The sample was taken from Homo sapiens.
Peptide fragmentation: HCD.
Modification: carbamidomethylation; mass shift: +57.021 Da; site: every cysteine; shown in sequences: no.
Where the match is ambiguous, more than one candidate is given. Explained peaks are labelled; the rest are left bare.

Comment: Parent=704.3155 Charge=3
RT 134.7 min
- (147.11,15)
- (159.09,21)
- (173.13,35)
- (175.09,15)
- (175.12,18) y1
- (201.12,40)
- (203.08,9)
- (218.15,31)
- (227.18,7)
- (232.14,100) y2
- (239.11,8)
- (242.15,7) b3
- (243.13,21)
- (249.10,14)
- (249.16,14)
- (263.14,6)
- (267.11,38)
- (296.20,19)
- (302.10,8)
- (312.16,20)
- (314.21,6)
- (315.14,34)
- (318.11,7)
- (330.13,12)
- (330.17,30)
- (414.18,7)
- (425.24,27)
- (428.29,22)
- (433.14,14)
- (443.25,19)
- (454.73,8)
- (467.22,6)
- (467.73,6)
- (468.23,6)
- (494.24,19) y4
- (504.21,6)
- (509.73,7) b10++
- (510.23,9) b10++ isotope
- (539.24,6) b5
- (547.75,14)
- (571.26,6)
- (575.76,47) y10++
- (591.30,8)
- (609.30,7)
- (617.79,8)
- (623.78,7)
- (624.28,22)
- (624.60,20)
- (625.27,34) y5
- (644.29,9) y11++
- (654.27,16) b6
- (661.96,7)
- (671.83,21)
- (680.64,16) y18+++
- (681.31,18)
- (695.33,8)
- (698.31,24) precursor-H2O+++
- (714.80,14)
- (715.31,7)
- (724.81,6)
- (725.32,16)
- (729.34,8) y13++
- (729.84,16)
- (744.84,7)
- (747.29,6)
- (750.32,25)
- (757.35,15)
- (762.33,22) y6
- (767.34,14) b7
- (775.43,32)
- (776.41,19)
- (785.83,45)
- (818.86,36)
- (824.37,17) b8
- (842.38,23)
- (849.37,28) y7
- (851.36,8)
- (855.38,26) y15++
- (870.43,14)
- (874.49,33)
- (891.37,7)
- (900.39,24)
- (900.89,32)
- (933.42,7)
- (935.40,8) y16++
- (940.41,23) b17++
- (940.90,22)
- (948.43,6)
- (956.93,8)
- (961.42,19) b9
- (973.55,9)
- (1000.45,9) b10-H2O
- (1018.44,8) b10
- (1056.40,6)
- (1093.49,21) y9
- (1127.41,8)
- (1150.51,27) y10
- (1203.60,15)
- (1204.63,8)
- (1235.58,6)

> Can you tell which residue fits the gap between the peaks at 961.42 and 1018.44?
Gap: 57.02 | Match: glycine (G) | Residue mass: 57.02

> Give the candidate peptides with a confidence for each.
AGLCHDLGHGPFSHMFDGR [secure]
Another precursor seems to contribute: MADDVVAIESEVK, charge 2, m/z 703.35; its peaks: y1 147.11, b2 203.08, b3 318.11, b4 433.14, y5 591.30, y9 973.55, y11 1203.60